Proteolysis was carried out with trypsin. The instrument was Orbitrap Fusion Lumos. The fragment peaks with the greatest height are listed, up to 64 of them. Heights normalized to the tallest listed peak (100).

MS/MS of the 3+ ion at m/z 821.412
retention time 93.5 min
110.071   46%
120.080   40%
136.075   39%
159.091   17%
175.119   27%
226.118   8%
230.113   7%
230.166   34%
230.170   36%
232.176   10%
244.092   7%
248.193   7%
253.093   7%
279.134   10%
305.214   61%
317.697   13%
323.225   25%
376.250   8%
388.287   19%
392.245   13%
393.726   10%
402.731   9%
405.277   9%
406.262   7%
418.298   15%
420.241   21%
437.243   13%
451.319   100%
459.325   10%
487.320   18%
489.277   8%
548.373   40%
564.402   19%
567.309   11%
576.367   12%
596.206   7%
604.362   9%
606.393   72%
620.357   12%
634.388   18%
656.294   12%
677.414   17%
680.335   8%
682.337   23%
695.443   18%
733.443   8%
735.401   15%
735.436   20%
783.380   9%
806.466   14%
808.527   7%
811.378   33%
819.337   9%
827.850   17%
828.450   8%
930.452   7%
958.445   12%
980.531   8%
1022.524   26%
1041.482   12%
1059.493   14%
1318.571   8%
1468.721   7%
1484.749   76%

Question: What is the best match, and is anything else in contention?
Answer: [+304.2071]-DFDEFTHDNNDIMLK[+304.2071]
Estimated confidence: secure

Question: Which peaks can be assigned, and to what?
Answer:
110.07,Imm-H
120.08,Imm-F
305.21,tag ion
392.25,a1
420.24,b1
451.32,y1
564.40,y2
567.31,b2
656.29,b8 2+
682.34,b3
695.44,y3
783.38,a4
808.53,y4
811.38,b4
819.34,b11-NH3 2+
827.85,b11 2+
930.45,a5
958.45,b5
1041.48,b6-H2O
1059.49,b6

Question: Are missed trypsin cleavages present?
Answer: Missed cleavages: none.

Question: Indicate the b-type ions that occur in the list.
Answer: b1, b2, b3, b4, b5, b6, b8 and b11.